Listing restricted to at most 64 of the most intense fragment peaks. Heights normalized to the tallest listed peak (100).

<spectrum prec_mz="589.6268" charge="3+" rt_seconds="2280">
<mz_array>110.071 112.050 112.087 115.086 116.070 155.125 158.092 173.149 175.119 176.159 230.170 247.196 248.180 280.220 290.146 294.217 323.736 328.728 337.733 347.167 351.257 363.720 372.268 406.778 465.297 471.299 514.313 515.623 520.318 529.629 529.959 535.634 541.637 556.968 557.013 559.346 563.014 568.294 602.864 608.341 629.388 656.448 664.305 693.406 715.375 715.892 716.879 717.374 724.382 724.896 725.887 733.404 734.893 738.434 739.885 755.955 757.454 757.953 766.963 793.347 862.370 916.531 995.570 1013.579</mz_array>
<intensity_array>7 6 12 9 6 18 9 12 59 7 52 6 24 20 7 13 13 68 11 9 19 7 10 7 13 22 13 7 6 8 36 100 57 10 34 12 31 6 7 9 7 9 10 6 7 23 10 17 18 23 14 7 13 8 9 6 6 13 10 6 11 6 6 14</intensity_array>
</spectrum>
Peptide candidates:
* [+229.1629]-K[+229.1629]RS[+79.9663]EGFSM[+15.9949]DR (prob. 90%)
Modifications: a TMT 6/10/11-plex tag on the N-terminus, a TMT 6/10/11-plex tag on K1, phosphorylation on S3 and oxidation on M8
Calculated mass: 1765.8588 Da
Matched intensity: 21%
Source protein: Hepatoma-derived growth factor-related protein 2 (HDGFL2, Q7Z4V5)
Location: 452-461
Neutral mass: 1765.859 Da
Order not fixed by the main ion series: S3-M8
Fragment ions: 112.09 R-NH3 immonium, 158.09 y(1)-NH3, 175.12 y(1), 230.17 cleaved tag, 290.15 y(2), 294.22 b(1)++, 372.27 b(2)++, 406.78 b(3)-H3PO4++, 471.30 b(4)-H3PO4++, 556.97 precursor-H3PO4+++, 568.29 precursor-CH4SO+++, 664.31 y(6)-CH4SO, 793.35 y(7)-CH4SO

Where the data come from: Organism: Homo sapiens. The enzyme used for digestion was trypsin. Recorded on Q Exactive.